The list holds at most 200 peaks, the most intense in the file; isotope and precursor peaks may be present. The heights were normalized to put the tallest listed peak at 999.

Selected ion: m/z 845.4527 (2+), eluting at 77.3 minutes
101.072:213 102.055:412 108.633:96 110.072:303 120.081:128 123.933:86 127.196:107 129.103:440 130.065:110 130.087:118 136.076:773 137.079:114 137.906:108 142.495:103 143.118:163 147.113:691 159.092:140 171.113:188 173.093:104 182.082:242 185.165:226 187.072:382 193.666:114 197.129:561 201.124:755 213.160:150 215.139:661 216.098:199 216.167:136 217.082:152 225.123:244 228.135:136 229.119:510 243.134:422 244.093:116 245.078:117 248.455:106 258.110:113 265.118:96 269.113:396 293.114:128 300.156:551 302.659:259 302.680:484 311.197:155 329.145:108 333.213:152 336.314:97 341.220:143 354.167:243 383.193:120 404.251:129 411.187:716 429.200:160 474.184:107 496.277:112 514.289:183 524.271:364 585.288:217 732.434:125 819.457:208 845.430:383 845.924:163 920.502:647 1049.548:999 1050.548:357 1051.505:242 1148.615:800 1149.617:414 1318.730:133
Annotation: 102.055 a1, 129.103 y1-H2O, 130.087 y1-NH3, 143.118 int. GL-CO, 147.113 y1, 171.113 int. GL, 185.165 int. LV-CO, 187.072 int. EG, 201.124 int. VE-CO, 213.160 int. LV, 215.139 a2, 216.098 int. TN, 225.123 b2-H2O, 228.135 int. NL, 229.119 int. VE, 243.134 b2, 300.156 int. LEG, 333.213 y3, 354.167 b3-H2O, 404.251 y4, 411.187 b4-H2O, 429.200 b4, 524.271 b5-H2O, 819.457 y8, 920.502 y9, 1049.548 y10, 1050.548 y10 iso1, 1148.615 y11, 1149.617 y11 iso1, 1318.730 y13
Assignment: ELEGLVETSTNLASVK (near certain, 99%)
Modifications: none
Share of listed intensity explained: 60%
Measured neutral mass: 1688.891 Da

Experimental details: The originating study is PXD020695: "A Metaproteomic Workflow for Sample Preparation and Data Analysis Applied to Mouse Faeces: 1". Proteins were digested with trypsin. Instrument and fragmentation method: Q Exactive HF, HCD.